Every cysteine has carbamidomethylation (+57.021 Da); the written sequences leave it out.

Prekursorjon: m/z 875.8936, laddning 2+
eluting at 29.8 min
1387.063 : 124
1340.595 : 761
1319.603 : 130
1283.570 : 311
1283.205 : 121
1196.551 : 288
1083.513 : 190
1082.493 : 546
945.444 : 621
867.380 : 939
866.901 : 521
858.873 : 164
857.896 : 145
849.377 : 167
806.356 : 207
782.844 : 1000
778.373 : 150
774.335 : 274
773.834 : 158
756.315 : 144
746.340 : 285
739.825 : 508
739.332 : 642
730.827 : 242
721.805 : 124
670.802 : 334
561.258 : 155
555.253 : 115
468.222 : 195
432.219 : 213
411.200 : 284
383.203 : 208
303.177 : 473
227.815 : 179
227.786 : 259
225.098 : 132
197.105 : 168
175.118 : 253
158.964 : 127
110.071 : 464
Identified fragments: immonium H (110.071); y1 (175.118); internal SH-CO (197.105); internal SH (225.098); y2 (303.177); a4 (383.203); b4 (411.200); y3 (432.219); b5 (468.222); b6 (555.253); y4 (561.258); y12^2 (670.802); y13-NH3^2 (730.827); y13^2 (739.332); y6 (746.340); y14-H2O^2 (773.834); y14-NH3^2 (774.335); y14^2 (782.844); b8 (806.356); precursor-H2O^2 (866.901); precursor-NH3^2 (867.380); y8 (945.444); y9 (1082.493); y10 (1196.551); y11 (1283.570); y12 (1340.595)
Matches: {"SVSHGSNHAQNAEEQR": 0.99}
Formula: C68H107N27O28
Mass error: -3.0 ppm
Share of listed intensity explained: 79%
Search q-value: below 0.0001
Protein: Protein PRRC2C (Prrc2c, Q3TLH4)
Protein positions: 899-914
Neutral mass: 1749.773 Da
Order taken from the database: S1-V2, A9-Q10, N11-A12

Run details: Source species: Mus musculus. Peptides were produced with trypsin as the protease. Fragmentation was carried out by HCD, with Orbitrap Exploris 480 as the instrument.